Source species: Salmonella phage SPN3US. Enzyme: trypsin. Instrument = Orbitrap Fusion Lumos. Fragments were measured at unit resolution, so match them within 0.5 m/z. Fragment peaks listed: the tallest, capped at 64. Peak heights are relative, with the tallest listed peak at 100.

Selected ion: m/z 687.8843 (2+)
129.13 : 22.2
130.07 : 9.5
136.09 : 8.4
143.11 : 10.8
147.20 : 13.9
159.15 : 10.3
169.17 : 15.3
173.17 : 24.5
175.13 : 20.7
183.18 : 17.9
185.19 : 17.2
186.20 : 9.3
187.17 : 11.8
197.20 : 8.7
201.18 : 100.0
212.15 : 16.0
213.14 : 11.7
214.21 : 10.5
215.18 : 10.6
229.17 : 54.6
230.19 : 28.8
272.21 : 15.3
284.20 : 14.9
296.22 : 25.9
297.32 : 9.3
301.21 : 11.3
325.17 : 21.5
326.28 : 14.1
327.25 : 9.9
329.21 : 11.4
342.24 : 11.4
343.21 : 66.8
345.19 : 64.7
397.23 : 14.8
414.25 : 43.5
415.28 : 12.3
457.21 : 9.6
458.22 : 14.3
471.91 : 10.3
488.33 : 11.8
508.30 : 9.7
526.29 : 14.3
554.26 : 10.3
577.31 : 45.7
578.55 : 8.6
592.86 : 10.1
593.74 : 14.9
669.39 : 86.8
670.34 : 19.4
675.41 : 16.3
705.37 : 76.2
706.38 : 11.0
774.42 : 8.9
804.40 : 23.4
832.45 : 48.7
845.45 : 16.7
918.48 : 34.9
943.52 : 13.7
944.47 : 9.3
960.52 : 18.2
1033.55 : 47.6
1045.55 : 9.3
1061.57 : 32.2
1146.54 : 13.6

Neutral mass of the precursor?
1373.754 Da [(m/z − 1.00728) × 2].

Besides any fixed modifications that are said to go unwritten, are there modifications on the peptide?
No, none.

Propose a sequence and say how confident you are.
LSLTQYPNLPTK
Posterior probability: 0.99

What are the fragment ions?
- y1-H2O, 129.13
- imm Y, 136.09
- y1, 147.20
- a2, 173.17
- b2-H2O, 183.18
- b2, 201.18
- b3-H2O, 296.22
- y3, 345.19
- b4-H2O, 397.23
- b4, 415.28
- y4, 458.22
- b5-NH3, 526.29
- y6, 669.39
- y6 isotope, 670.34
- y7, 832.45
- y8-NH3, 943.52
- y8-NH3 isotope, 944.47
- y8, 960.52
- y9, 1061.57

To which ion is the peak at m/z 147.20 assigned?
You are looking at y1 at m/z 147.20, which corresponds to the last residue (K), charge 1+.